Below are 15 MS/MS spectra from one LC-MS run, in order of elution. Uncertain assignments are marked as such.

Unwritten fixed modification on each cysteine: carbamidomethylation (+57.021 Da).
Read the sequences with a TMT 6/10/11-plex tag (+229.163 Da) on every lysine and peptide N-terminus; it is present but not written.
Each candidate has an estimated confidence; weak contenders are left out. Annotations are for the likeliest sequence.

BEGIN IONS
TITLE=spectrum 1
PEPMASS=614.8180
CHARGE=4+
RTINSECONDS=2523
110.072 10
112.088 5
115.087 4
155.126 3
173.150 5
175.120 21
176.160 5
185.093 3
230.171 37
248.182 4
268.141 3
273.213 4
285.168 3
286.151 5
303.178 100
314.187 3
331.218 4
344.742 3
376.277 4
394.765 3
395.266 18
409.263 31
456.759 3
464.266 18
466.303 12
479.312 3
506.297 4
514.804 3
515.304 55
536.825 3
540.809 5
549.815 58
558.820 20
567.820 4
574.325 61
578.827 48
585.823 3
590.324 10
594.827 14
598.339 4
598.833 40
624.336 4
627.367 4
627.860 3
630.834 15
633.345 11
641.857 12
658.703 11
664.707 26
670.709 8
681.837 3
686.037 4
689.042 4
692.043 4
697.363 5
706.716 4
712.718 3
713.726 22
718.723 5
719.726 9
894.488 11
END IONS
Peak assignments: {"175.120": "y1 +R", "303.178": "y2 +Q", "630.834": "y9++", "331.218": "b1 +T", "344.742": "b2++ +K", "409.263": "b3++ +E", "515.304": "b5++ +PD", "285.168": "y2-H2O", "286.151": "y2-NH3", "456.759": "y6-NH3++", "598.833": "y9-CH4SO++", "506.297": "b5-H2O++", "549.815": "b6-H3PO4++", "598.339": "b7-H3PO4++", "641.857": "b8-H3PO4++", "681.837": "b8-H2O++", "590.324": "prec-H3PO4++++", "185.093": "int. PS", "627.367": "int. PGKD", "112.088": "imm R-NH3", "230.171": "intact tag"}
Sequence: TKEPDS[Phospho]PSM[Oxidation]PGKDQR - 0.99
Share of listed intensity explained: 52% | Source protein: Retinoic acid-induced protein 1 (Rai1, Q61818) | Taxon: Mus musculus | Residues whose order the peaks leave open: P4-D5, P7-D13

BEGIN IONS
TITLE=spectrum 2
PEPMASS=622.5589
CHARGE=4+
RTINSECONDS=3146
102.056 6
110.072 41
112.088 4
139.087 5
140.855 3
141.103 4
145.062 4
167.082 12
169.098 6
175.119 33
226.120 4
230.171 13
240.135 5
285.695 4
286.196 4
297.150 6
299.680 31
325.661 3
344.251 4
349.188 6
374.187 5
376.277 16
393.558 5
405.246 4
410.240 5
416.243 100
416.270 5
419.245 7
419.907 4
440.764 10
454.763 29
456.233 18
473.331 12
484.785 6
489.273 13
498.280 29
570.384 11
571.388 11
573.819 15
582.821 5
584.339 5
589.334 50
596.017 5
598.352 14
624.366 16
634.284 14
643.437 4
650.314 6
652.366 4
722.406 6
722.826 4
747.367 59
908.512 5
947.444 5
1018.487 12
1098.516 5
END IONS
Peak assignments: {"175.119": "y1 +R", "456.233": "y4 +SGH", "297.150": "y5++ +H", "650.314": "y6 +G", "325.661": "y6++", "747.367": "y7 +P", "374.187": "y7++", "947.444": "y9 +AE", "1018.487": "y10 +A", "598.352": "b3 +RPD", "299.680": "b3++", "419.245": "b6++ +APA", "908.512": "b7 +A", "454.763": "b7++", "498.280": "b8++ +S", "1098.516": "y11-NH3", "652.366": "b4-NH3", "410.240": "b6-H2O++", "489.273": "b8-H2O++", "589.334": "b10-H3PO4++", "141.103": "int. AP-CO", "145.062": "int. SG", "169.098": "int. AP", "240.135": "int. APA", "102.056": "imm E", "110.072": "imm H", "112.088": "imm R-NH3", "230.171": "intact tag"}
Sequence: RPDAPAASLS[Phospho]PPAAEPGHSGHR - 0.70; alternatively RPDAPAAS[Phospho]LSPPAAEPGHSGHR - 0.30
Source protein: Smad nuclear-interacting protein 1 (Snip1, Q8BIZ6) | Taxon: Mus musculus

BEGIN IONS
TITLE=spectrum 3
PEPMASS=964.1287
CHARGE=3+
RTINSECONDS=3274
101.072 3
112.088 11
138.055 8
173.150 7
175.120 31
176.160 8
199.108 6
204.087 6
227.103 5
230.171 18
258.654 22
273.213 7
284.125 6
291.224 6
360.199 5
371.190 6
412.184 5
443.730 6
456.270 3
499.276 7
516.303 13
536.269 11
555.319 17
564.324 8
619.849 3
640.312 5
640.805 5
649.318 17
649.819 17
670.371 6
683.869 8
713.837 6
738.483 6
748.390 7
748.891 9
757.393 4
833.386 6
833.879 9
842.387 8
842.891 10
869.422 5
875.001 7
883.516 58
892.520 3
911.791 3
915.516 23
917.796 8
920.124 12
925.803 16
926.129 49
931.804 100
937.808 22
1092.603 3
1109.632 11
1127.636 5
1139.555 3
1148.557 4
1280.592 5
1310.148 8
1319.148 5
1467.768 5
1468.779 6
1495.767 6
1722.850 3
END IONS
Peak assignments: {"175.120": "y1 +R", "516.303": "y4 +QGR", "258.654": "y4++", "443.730": "y8++", "536.269": "y10++ +GQ", "649.318": "y12++ +PE", "713.837": "y13++ +E", "842.387": "y15++ +QE", "1280.592": "b21++", "499.276": "y4-NH3", "869.422": "y8-NH3", "640.312": "y12-H2O++", "640.805": "y12-NH3++", "833.386": "y15-H2O++", "833.879": "y15-NH3++", "738.483": "b5-H3PO4", "1109.632": "b8-H3PO4", "555.319": "b8-H3PO4++", "683.869": "b10-H3PO4++", "1495.767": "b11-H3PO4", "748.390": "b11-H3PO4++", "284.125": "int. PEG", "412.184": "int. PEGQ", "101.072": "imm Q", "112.088": "imm R-NH3", "230.171": "intact tag", "649.819": "y12++ M+1", "748.891": "b11-H3PO4++ M+1", "842.891": "y15++ M+1"}
Sequence: LRLGS[Phospho]QQDQEEPEGQGPTDQGRR - 0.90
Share of listed intensity explained: 40% | Source protein: Capping protein, Arp2/3 and myosin-I linker protein 3 (Carmil3, Q3UFQ8) | Taxon: Mus musculus | Residues whose order the peaks leave open: L1-D8, Q9-E10, P12-E13, G14-Q15, G16-D19, Q20-G21

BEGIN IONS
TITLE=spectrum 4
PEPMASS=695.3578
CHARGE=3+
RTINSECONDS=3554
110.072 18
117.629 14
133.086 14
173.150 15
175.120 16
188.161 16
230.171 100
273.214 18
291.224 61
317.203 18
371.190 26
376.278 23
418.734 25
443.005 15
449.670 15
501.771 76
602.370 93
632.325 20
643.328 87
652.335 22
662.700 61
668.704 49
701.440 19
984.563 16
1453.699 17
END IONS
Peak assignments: {"376.278": "y1 +K", "602.370": "y3 +PE", "701.440": "y4 +V", "984.563": "y7 +PAD", "317.203": "b1 +S", "418.734": "b5++", "501.771": "b7-H3PO4++", "643.328": "b10-H3PO4++", "662.700": "prec-H3PO4+++", "110.072": "imm H", "230.171": "intact tag"}
Sequence: SHREPPS[Phospho]PADVPEK - 0.90
Share of listed intensity explained: 63% | Source protein: Phosphofurin acidic cluster sorting protein 2 (Pacs2, Q3V3Q7) | Taxon: Mus musculus | Residues whose order the peaks leave open: H2-P5, P6-S7, P8-D10, P12-E13

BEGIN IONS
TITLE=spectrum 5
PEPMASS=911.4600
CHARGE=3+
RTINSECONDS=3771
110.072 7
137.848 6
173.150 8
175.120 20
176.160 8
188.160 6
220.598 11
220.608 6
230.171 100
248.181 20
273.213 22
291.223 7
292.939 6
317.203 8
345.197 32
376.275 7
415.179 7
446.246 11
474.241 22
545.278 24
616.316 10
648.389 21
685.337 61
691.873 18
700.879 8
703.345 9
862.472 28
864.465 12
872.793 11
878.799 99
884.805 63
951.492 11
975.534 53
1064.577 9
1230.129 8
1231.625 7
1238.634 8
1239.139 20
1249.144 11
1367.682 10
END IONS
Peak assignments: {"376.275": "y1 +K", "648.389": "y4 +GNT", "864.465": "y6 +SE", "951.492": "y7 +S", "1064.577": "y8 +L", "1367.682": "y11 +DTS", "975.534": "y15++", "345.197": "b1 +D", "474.241": "b2 +E", "545.278": "b3 +A", "616.316": "b4 +A", "685.337": "b5-H3PO4", "691.873": "b10-H3PO4++", "317.203": "a1", "446.246": "a2", "878.799": "prec-H3PO4+++", "230.171": "intact tag"}
Sequence: DEAAS[Phospho]PGAKDTSLSSEGNTK - 0.99
Share of listed intensity explained: 62% | Source protein: Transcription factor 20 (Tcf20, Q9EPQ8) | Taxon: Mus musculus | Residues whose order the peaks leave open: P6-K9, D10-S12, S15-E16, G17-T19

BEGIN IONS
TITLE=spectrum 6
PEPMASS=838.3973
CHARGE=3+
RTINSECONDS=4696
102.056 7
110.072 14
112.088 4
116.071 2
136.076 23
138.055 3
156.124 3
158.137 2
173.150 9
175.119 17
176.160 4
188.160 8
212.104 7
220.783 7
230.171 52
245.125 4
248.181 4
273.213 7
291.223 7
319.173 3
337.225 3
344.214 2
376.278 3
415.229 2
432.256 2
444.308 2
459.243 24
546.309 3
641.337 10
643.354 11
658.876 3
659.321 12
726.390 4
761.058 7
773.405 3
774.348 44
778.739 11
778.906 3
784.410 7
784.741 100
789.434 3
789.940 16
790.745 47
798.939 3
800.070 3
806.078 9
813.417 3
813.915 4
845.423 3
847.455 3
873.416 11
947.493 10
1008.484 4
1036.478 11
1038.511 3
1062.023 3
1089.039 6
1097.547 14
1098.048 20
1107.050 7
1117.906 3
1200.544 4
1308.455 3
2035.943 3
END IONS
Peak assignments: {"175.119": "y1 +R", "319.173": "y3 +GS", "432.256": "y4 +L", "643.354": "y6 +PN", "344.214": "b2 +GG", "459.243": "b3 +D", "659.321": "b5 +AE", "774.348": "b6 +D", "873.416": "b7 +V", "1036.478": "b8 +Y", "778.906": "b10++ +YK", "245.125": "y2-NH3", "415.229": "y4-NH3", "726.390": "y7-CH4SO", "813.417": "b11-H3PO4++", "845.423": "a7", "1008.484": "a8", "102.056": "imm E", "112.088": "imm R-NH3", "136.076": "imm Y", "230.171": "intact tag", "813.915": "b11-H3PO4++ M+1"}
Sequence: GGDAEDVYYKS[Phospho]M[Oxidation]PNLGSR - 0.95; alternatively GGDAEDVYY[Phospho]KSM[Oxidation]PNLGSR - 0.05
Share of listed intensity explained: 39% | Source protein: Adhesion G protein-coupled receptor L3 (Adgrl3, Q80TS3) | Taxon: Mus musculus | Residues whose order the peaks leave open: G1-G2, A4-E5, Y9-K10, S11-M12, P13-N14, G16-S17

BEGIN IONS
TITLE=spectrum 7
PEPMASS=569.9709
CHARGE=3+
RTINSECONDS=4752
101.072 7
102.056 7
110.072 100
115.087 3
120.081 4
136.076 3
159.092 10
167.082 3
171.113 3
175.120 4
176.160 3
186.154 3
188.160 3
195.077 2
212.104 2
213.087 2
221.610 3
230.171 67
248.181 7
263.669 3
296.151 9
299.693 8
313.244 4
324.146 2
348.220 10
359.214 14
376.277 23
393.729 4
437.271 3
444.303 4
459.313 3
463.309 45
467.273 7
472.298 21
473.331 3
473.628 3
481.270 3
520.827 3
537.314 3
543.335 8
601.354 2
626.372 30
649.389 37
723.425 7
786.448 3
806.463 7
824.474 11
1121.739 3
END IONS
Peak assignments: {"376.277": "y1 +K", "463.309": "y2 +S", "649.389": "y3 +W", "786.448": "y4 +H", "393.729": "y4++", "359.214": "b1 +E", "472.298": "b2 +I", "543.335": "b3 +A", "626.372": "b4-H3PO4", "723.425": "b5-H3PO4", "824.474": "b6-H3PO4", "481.270": "b7-H3PO4++", "444.303": "a2", "537.314": "prec-H3PO4+++", "296.151": "int. HW-CO", "324.146": "int. HW", "102.056": "imm E", "110.072": "imm H", "159.092": "imm W", "230.171": "intact tag"}
Sequence: EIAT[Phospho]PTHWSK - 0.98
Share of listed intensity explained: 79% | Source protein: Cell division cycle and apoptosis regulator protein 1 (Ccar1, Q8CH18) | Taxon: Mus musculus | Residues whose order the peaks leave open: T4-T6

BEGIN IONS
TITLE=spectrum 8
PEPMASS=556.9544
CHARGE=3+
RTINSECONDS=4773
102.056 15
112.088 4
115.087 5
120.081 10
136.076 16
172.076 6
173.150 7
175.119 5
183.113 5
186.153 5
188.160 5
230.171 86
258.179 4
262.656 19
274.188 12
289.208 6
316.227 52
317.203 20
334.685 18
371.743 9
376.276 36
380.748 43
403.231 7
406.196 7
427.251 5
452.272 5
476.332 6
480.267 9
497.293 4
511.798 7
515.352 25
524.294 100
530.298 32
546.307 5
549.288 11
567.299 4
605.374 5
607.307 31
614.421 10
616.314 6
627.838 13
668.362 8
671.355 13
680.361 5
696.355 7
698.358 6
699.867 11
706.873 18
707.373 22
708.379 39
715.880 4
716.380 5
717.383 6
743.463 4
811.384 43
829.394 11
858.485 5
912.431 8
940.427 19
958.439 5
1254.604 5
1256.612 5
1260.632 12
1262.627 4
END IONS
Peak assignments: {"376.276": "y1 +K", "316.227": "y3++ +VR", "380.748": "y4++ +E", "511.798": "y6++ +FD", "317.203": "b1 +S", "480.267": "b2 +Y", "515.352": "y2-NH3", "258.179": "y2-NH3++", "614.421": "y3-NH3", "743.463": "y4-NH3", "371.743": "y4-H2O++", "858.485": "y5-NH3", "546.307": "y7-H3PO4++", "627.838": "y8-H3PO4++", "549.288": "b3-H3PO4", "696.355": "b4-H3PO4", "811.384": "b5-H3PO4", "940.427": "b6-H3PO4", "289.208": "a1", "452.272": "a2", "524.294": "prec-H3PO4+++", "102.056": "imm E", "112.088": "imm R-NH3", "120.081": "imm F", "136.076": "imm Y", "230.171": "intact tag"}
Sequence: SYS[Phospho]FDEVRK - 0.99
Share of listed intensity explained: 60% | Source protein: Nicotinamide phosphoribosyltransferase (Nampt, Q99KQ4) | Taxon: Mus musculus | Residues whose order the peaks leave open: F4-D5, V7-R8

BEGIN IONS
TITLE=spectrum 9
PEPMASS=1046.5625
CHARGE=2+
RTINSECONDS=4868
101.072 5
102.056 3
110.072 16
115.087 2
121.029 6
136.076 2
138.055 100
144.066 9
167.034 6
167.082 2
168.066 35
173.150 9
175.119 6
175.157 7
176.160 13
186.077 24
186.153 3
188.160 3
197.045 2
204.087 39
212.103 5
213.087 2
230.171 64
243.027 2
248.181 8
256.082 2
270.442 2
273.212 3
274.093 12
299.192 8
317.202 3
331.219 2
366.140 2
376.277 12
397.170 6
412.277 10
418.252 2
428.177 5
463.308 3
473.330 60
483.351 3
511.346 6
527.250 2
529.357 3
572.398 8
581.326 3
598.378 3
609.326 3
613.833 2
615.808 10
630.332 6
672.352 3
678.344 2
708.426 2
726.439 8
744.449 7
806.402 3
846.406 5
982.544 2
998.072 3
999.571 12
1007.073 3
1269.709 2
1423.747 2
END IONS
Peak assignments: {"376.277": "y1 +K", "473.330": "y2 +P", "572.398": "y3 +V", "999.571": "y7", "397.170": "b1 +S[Phospho]", "609.326": "b3 +LV", "982.544": "y7-NH3", "412.277": "b2-H3PO4", "511.346": "b3-H3PO4", "598.378": "b4-H3PO4", "678.344": "b4-H2O", "726.439": "b5-H3PO4", "806.402": "b5-H2O", "581.326": "a3", "428.177": "int. PNSE", "527.250": "int. PNSEV", "101.072": "imm Q", "102.056": "imm E", "230.171": "intact tag"}
Sequence: S[Phospho]LVSQPTAPNSEVPK - 0.99
Share of listed intensity explained: 36% | Source protein: FERM, ARHGEF and pleckstrin domain-containing protein 1 (Farp1, F8VPU2) | Taxon: Mus musculus | Residues whose order the peaks leave open: L2-V3, S4-A8, P9-E12

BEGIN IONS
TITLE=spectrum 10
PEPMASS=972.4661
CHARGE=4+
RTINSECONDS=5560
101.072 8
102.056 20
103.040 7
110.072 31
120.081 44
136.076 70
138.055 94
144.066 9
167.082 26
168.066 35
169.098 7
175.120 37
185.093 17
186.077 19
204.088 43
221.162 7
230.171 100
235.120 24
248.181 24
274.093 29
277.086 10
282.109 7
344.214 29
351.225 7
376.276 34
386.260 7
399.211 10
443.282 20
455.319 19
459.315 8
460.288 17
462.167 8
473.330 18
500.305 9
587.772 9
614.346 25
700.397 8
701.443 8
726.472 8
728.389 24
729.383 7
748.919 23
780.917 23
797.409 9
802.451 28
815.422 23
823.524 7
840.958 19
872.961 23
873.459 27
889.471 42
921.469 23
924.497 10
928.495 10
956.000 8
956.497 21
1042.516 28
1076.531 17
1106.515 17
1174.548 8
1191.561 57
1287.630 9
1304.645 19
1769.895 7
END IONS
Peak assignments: {"175.120": "y1 +R", "1106.515": "y10", "780.917": "y12++ +PK", "872.961": "y14++ +PS", "344.214": "b1 +N", "443.282": "b2 +V", "500.305": "b3 +G", "614.346": "b4 +N", "728.389": "b5 +N", "815.422": "b6 +S", "1076.531": "b8 +FN", "1191.561": "b9 +D", "1304.645": "b10 +I", "1042.516": "y10-CH4SO", "748.919": "y12-CH4SO++", "840.958": "y14-CH4SO++", "956.000": "y16-H3PO4++", "797.409": "b6-H2O", "1287.630": "b10-NH3", "700.397": "a5", "462.167": "int. M[Oxidation]EAN", "102.056": "imm E", "120.081": "imm F", "230.171": "intact tag", "873.459": "y14++ M+1"}
Sequence: NVGNNSFNDIM[Oxidation]EANLPS[Phospho]PSPKPTPSSDM[Oxidation]TVR - 0.85
Share of listed intensity explained: 45% | Source protein: Arf-GAP with SH3 domain, ANK repeat and PH domain-containing protein 1 (Asap1, Q9QWY8) | Taxon: Mus musculus | Residues whose order the peaks leave open: F7-N8, M11-S17, P18-S19, P20-K21, P22-V30

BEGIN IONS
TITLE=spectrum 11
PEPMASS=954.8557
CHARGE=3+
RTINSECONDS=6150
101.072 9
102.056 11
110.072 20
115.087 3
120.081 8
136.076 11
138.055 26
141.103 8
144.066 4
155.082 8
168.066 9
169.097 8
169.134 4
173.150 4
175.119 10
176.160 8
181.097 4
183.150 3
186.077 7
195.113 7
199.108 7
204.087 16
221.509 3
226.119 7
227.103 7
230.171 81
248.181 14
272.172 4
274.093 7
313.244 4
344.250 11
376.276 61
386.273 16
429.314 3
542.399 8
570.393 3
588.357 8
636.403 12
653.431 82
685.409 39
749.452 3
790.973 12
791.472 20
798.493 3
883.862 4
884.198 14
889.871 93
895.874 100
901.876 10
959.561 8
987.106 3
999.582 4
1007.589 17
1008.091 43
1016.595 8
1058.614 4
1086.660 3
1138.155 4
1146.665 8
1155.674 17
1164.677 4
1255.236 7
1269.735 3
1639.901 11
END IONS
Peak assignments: {"376.276": "y1 +K", "588.357": "y3 +PD", "685.409": "y4 +P", "798.493": "y5 +L", "790.973": "y12++", "386.273": "b1 +R", "570.393": "b3 +AI", "1007.589": "y17-H3PO4++", "653.431": "b4-H3PO4", "429.314": "a2", "542.399": "a3", "136.076": "imm Y", "230.171": "intact tag", "791.472": "y12++ M+1"}
Sequence: RAIT[Phospho]PPVAS[Phospho]PVGRPLYLPPDK - 0.90
Share of listed intensity explained: 38% | Source protein: Trafficking protein particle complex subunit 14 (Trappc14, Q3UTZ3) | Taxon: Mus musculus | Residues whose order the peaks leave open: A2-I3, T4-S9, P10-Y16, P19-D20

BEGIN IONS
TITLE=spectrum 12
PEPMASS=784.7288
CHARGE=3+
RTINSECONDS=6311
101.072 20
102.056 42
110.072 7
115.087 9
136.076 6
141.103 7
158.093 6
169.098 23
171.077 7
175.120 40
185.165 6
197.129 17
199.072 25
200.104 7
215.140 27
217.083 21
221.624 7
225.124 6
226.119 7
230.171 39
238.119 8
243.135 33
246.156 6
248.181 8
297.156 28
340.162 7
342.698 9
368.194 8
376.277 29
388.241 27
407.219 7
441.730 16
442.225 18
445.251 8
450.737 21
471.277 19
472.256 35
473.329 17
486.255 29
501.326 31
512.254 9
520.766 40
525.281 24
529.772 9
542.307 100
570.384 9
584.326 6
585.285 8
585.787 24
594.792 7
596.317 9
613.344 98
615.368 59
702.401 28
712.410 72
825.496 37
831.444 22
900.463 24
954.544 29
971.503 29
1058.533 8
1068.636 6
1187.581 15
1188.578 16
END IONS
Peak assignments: {"175.120": "y1 +R", "246.156": "y2 +A", "445.251": "y4 +AQ", "542.307": "y5 +P", "613.344": "y6 +A", "712.410": "y7 +V", "825.496": "y8 +L", "954.544": "y9 +E", "388.241": "b2 +SA", "501.326": "b3 +L", "615.368": "b4 +N", "702.401": "b5 +S", "831.444": "b6 +E", "158.093": "y1-NH3", "525.281": "y5-NH3", "596.317": "y6-NH3", "900.463": "b7-H3PO4", "971.503": "b8-H3PO4", "1058.533": "b9-H3PO4", "1187.581": "b10-H3PO4", "473.329": "a3", "141.103": "int. AP-CO", "169.098": "int. AP", "199.072": "int. SE-H2O", "200.104": "int. AQ", "215.140": "int. EL-CO", "217.083": "int. SE", "225.124": "int. EL-H2O", "243.135": "int. EL", "297.156": "int. PAQ", "368.194": "int. APAQ", "101.072": "imm Q", "102.056": "imm E", "230.171": "intact tag", "1188.578": "b10-H3PO4 M+1"}
Sequence: SALNSES[Phospho]ASELELVAPAQAR - 0.90; alternatively SALNS[Phospho]ESASELELVAPAQAR - 0.05
Share of listed intensity explained: 72% | Source protein: PEX5-related protein (Pex5l, Q8C437) | Taxon: Mus musculus | Residues whose order the peaks leave open: S1-A2, S7-L11, A17-Q18

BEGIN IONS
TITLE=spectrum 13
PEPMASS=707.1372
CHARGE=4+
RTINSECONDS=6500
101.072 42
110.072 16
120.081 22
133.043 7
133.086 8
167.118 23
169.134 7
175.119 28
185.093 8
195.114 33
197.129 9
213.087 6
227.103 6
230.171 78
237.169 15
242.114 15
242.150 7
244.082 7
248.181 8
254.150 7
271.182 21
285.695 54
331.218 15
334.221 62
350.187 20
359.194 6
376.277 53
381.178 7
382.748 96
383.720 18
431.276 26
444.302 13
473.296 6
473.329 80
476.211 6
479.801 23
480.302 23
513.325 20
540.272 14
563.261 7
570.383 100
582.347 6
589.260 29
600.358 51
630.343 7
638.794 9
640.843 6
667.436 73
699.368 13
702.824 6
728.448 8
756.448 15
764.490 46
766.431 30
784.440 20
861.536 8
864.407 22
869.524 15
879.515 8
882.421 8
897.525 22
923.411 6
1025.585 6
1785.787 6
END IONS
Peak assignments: {"376.277": "y1 +K", "473.329": "y2 +P", "237.169": "y2++", "570.383": "y3 +P", "285.695": "y3++", "667.436": "y4 +P", "334.221": "y4++", "764.490": "y5 +P", "382.748": "y5++", "861.536": "y6 +P", "431.276": "y6++", "479.801": "y7++ +P", "331.218": "b1 +T", "444.302": "b2 +L", "882.421": "b6", "513.325": "b3-H2O", "600.358": "b4-H3PO4", "784.440": "b6-H3PO4", "864.407": "b6-H2O", "897.525": "b7-H3PO4", "1025.585": "b8-H3PO4", "167.118": "int. PP-CO", "169.134": "int. VP-CO", "185.093": "int. PS", "195.114": "int. PP", "197.129": "int. VP", "242.150": "int. LQ", "359.194": "int. TASV", "101.072": "imm Q", "230.171": "intact tag", "480.302": "y7++ M+1"}
Sequence: TLSS[Phospho]PSLQTDGLTASVPPPPPPK - 0.50; alternatively TLS[Phospho]SPSLQTDGLTASVPPPPPPK - 0.50
Source protein: Dedicator of cytokinesis protein 5 (Dock5, B2RY04) | Taxon: Mus musculus

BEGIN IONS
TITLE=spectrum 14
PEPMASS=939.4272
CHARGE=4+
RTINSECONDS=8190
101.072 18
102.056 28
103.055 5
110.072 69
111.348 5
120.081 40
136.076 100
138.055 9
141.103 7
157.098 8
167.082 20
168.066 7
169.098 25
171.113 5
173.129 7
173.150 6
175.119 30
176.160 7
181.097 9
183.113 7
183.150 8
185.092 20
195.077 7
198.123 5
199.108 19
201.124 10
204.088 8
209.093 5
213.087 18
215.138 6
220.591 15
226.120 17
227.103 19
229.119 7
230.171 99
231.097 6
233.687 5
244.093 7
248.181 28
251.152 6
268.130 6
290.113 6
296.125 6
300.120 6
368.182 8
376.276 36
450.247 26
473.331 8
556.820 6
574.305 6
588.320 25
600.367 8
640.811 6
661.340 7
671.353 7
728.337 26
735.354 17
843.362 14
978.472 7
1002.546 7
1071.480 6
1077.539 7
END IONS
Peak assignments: {"175.119": "y1 +R", "450.247": "y3 +FQ", "728.337": "y5 +YD", "843.362": "y6 +D", "1071.480": "y8 +DL", "588.320": "b4", "735.354": "b5 +M[Oxidation]", "671.353": "b5-CH4SO", "101.072": "imm Q", "102.056": "imm E", "110.072": "imm H", "120.081": "imm F", "136.076": "imm Y", "230.171": "intact tag"}
Sequence: SAAEM[Oxidation]Y[Phospho]GSVPEHPSPSPLLSSSFDLDYDFQR - 0.35; alternatively SAAEM[Oxidation]YGS[Phospho]VPEHPSPSPLLSSSFDLDYDFQR - 0.10; alternatively SAAEM[Oxidation]YGSVPEHPS[Phospho]PSPLLSSSFDLDYDFQR - 0.05

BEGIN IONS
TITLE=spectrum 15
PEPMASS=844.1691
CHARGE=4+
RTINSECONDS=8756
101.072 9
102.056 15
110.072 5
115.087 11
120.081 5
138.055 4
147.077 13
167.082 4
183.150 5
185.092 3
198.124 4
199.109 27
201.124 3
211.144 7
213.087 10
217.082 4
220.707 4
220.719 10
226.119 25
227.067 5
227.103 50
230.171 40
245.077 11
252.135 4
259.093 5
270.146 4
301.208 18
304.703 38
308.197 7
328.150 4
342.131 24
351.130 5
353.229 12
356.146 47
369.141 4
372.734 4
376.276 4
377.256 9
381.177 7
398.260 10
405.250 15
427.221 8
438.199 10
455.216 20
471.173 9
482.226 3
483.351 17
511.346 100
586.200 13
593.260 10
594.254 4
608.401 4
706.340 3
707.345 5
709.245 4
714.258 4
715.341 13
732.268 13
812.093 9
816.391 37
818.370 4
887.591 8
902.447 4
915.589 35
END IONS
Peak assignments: {"147.077": "y2 +GA", "732.268": "y7", "301.208": "b1 +A", "398.260": "b2 +P", "511.346": "b3 +L", "608.401": "b4 +P", "915.589": "b7 +PPL", "714.258": "y7-H2O", "483.351": "a3", "887.591": "a7", "308.197": "int. PLP", "342.131": "int. PED", "356.146": "int. PEE", "405.250": "int. PLPP", "438.199": "int. PQPD", "455.216": "int. PEEV", "471.173": "int. PEDE", "586.200": "int. PEDED", "709.245": "int. PDSS[Phospho]LE", "101.072": "imm Q", "102.056": "imm E", "230.171": "intact tag"}
Sequence: APLPPPLPEEVIPQPDSS[Phospho]LEILPEDEDGA - 0.45; alternatively APLPPPLPEEVIPQPDS[Phospho]SLEILPEDEDGA - 0.40
Source protein: TBC1 domain family member 17 (Tbc1d17, Q8BYH7) | Taxon: Mus musculus

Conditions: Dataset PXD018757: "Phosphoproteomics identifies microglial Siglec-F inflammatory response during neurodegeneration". The biological source of the sample is Mus musculus. Conditions of this sample: method: TMT labelled, phosphopeptide enrichment, LC-MS/MS. The protein sample was treated with trypsin for digestion. Method used for fragmentation: HCD.